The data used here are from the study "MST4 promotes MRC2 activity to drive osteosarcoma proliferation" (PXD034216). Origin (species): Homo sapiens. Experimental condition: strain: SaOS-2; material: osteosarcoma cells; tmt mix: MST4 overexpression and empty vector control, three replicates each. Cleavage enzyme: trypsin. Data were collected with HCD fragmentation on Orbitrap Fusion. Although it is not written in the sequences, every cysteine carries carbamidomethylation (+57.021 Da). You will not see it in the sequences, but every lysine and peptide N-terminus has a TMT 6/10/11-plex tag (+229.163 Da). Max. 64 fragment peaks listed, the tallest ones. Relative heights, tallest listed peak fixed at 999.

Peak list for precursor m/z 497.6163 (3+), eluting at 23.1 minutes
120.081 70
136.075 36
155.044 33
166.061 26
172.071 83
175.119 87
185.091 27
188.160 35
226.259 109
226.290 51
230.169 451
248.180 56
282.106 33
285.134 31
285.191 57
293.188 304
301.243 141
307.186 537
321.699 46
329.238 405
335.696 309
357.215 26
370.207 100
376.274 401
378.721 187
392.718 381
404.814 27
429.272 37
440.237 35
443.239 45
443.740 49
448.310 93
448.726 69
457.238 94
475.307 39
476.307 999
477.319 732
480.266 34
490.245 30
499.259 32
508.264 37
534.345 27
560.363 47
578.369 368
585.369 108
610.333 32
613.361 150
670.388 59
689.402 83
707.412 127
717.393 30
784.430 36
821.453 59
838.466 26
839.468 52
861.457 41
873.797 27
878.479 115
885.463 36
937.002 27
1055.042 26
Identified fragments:
  376.274 y1
  477.319 y2
  578.369 y3
  707.412 y4
  821.453 y5
  878.479 y6
  329.238 b1
  476.307 b2
  613.361 b3
  307.186 b3²⁺
  670.388 b4
  335.696 b4²⁺
  784.430 b5
  392.718 b5²⁺
  457.238 b6²⁺
  560.363 y3-H2O
  689.402 y4-H2O
  861.457 y6-NH3
  448.726 b6-NH3²⁺
  301.243 a1
  448.310 a2
  585.369 a3
  172.071 int. GN
  285.134 int. FH
  120.081 imm(F)
  230.169 intact tag
Candidates, best first: {"VFHGNETTK": "99%"}
Modifications: only the fixed ones | Intensity explained: 76% | Bonds covered: 8 of 8 | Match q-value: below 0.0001 | Protein match: Centromere-associated protein E (CENPE, Q02224)